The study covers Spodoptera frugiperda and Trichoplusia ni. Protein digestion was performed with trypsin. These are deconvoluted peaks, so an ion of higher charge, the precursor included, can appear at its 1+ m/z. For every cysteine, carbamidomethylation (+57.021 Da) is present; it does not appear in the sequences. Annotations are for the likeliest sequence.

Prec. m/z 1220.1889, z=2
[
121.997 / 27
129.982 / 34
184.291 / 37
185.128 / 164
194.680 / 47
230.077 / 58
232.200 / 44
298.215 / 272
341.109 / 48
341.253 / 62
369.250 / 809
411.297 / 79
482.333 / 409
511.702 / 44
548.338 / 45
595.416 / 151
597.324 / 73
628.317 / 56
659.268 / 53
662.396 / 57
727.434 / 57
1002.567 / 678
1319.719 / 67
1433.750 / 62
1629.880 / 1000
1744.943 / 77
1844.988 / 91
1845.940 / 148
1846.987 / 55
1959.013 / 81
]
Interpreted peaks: 185.13 is b(2), 298.22 is b(3), 341.25 is a(4), 369.25 is b(4), 411.30 is internal-IIAI, 482.33 is b(5), 595.42 is b(6), 597.32 is internal-PIASEV, 628.32 is internal-PVNSMV, 1002.57 is y(9), 1319.72 is y(12), 1433.75 is y(13), 1629.88 is y(15), 1844.99 is y(17)
Peptide matches:
1. AIIAIITNPVNSMVPIASEVMKK, probability 90%
Modified residues: none | Formula: C109H191N27O31S2 | Calculated mass: 2438.3641 Da | Explained intensity: 81% | Cleavages seen: 9 of 22 | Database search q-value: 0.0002 | Species: Trichoplusia ni | Measured neutral mass: 2438.363 Da | Residues the ladder does not order: A1-I2, T7-N8, P9-V10, S12-V14, P15-K23